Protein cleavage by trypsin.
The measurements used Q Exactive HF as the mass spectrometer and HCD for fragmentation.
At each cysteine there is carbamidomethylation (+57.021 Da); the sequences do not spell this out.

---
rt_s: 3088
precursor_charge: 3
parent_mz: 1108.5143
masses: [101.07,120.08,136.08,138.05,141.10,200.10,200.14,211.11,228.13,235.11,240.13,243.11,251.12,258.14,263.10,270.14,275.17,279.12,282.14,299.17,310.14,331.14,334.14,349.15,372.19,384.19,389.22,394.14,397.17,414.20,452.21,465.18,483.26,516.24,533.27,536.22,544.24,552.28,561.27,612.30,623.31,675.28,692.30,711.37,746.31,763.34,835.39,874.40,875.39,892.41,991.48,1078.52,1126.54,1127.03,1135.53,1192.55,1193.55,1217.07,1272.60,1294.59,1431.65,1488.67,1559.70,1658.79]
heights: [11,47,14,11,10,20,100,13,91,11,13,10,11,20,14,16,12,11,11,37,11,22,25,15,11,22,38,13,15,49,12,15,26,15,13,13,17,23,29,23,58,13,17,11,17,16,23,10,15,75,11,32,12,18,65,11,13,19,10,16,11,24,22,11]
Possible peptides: {"NLADFMAQYPATNVEVAGHTDSVGPDAYNQK": "almost certain, 99%"}
PTMs: none | Monoisotopic mass: 3322.5201 Da | Error: +0.3 ppm | Bonds covered: 22 of 30 | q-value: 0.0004 | Measured neutral mass: 3322.521 Da
Assignments: Imm-Q = 101.07, Imm-F = 120.08, Imm-Y = 136.08, internal-AQ = 200.10, a2 = 200.14, b2-NH3 = 211.11, b2 = 228.13, internal-AY = 235.11, internal-NQ = 243.11, internal-FM-CO = 251.12, y2-NH3 = 258.14, internal-DF = 263.10, internal-PAT = 270.14, y2 = 275.17, internal-FM = 279.12, b3-NH3 = 282.14, b3 = 299.17, internal-MAQ = 331.14, internal-ADF = 334.14, internal-AYN = 349.15, y3-NH3 = 372.19, internal-PATN = 384.19, y3 = 389.22, internal-DFM = 394.14, b4-NH3 = 397.17, b4 = 414.20, internal-ADFM = 465.18, internal-PATNV = 483.26, a5 = 533.27, b5-NH3 = 544.24, y4 = 552.28, b5 = 561.27, internal-PATNVE = 612.30, y5 = 623.31, b6-NH3 = 675.28, b6 = 692.30, b7-NH3 = 746.31, b7 = 763.34, y7 = 835.39, y8-H2O = 874.40, y8-NH3 = 875.39, y8 = 892.41, y9 = 991.48, y10 = 1078.52, y22-H2O²⁺ = 1126.54, y22-NH3²⁺ = 1127.03, y22²⁺ = 1135.53, y11 = 1193.55, y23²⁺ = 1217.07, y12 = 1294.59, y13 = 1431.65, y14 = 1488.67, y15 = 1559.70, y16 = 1658.79